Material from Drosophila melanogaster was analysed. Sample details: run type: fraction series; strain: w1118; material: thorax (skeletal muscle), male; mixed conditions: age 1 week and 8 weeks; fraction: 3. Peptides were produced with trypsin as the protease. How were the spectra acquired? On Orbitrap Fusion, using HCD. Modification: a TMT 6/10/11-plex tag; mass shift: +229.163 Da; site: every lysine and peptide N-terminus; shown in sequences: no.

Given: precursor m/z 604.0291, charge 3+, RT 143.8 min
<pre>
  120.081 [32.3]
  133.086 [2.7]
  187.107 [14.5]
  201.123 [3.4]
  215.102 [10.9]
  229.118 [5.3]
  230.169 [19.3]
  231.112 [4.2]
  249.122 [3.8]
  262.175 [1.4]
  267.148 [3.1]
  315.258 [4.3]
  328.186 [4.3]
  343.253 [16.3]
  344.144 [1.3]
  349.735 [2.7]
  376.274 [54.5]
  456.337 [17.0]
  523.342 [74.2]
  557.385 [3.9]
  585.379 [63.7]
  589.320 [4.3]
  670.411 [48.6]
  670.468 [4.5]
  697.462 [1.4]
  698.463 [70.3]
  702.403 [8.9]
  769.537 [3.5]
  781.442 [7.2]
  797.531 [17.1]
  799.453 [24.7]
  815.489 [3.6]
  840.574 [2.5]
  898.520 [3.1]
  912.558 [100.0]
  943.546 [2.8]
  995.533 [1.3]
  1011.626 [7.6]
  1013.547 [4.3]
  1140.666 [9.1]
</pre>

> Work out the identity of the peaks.
mz,ion
376.274,y1
523.342,y2
262.175,y2 2+
670.411,y3
799.453,y4
898.520,y5
1013.547,y6
343.253,b1
456.337,b2
585.379,b3
698.463,b4
797.531,b5
912.558,b6
1011.626,b7
1140.666,b8
781.442,y4-H2O
995.533,y6-H2O
315.258,a1
557.385,a3
670.468,a4
769.537,a5
187.107,VD-CO internal
201.123,VE-CO internal
215.102,VD internal
229.118,VE internal
328.186,LVD internal
344.144,DVE internal
120.081,imm. F
230.169,intact tag

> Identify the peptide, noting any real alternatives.
IIELVDVEFFK (near certain)

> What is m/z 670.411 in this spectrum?
The annotation at m/z 670.411 is y3, which stands for the last 3 residues (FFK), charge 1+.

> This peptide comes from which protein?
RE18811p (Dmel\CG12177, Q9VYA1), residues 333 to 343.

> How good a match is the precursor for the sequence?
The calculated m/z comes out at 604.0304, for an error of -2.2 ppm.

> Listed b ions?
b1, b2, b3, b4, b5, b6, b7 and b8.